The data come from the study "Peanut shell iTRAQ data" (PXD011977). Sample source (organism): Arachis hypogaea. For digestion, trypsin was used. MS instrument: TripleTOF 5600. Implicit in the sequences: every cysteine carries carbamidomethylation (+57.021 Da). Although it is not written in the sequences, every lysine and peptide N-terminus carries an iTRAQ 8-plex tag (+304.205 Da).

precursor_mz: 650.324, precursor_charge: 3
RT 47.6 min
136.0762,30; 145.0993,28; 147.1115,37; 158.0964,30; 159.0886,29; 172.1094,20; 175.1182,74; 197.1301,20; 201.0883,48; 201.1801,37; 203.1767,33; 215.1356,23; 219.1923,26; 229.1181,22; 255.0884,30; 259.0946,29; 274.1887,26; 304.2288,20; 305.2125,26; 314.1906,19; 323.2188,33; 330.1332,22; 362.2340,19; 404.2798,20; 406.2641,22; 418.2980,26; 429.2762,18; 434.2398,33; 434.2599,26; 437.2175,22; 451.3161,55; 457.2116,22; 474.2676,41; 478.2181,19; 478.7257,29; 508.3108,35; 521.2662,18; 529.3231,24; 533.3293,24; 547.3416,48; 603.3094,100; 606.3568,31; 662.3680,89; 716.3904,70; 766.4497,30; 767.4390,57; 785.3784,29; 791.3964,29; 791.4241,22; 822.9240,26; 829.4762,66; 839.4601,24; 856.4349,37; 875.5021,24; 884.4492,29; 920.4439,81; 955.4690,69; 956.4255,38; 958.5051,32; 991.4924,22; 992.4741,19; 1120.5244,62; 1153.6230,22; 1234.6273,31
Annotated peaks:
| m/z | ion |
|---|---|
| 175.1182 | y1 |
| 274.1887 | y2 |
| 305.2125 | tag ion |
| 406.2641 | a1 |
| 434.2599 | b1 |
| 474.2676 | y4 |
| 529.3231 | b2-H2O |
| 547.3416 | b2 |
| 603.3094 | y5 |
| 662.3680 | b3 |
| 716.3904 | y6 |
| 791.3964 | b4 |
| 829.4762 | y7 |
| 920.4439 | b5 |
| 958.5051 | y8 |
| 991.4924 | b6 |
| 1120.5244 | b7 |
Proposed peptide: ELDEEAELIEAEVR (firm, 99%)
Molecular formula: C76[13C]7H137N20[15N]O32; Order not fixed by the main ion series: A11-E12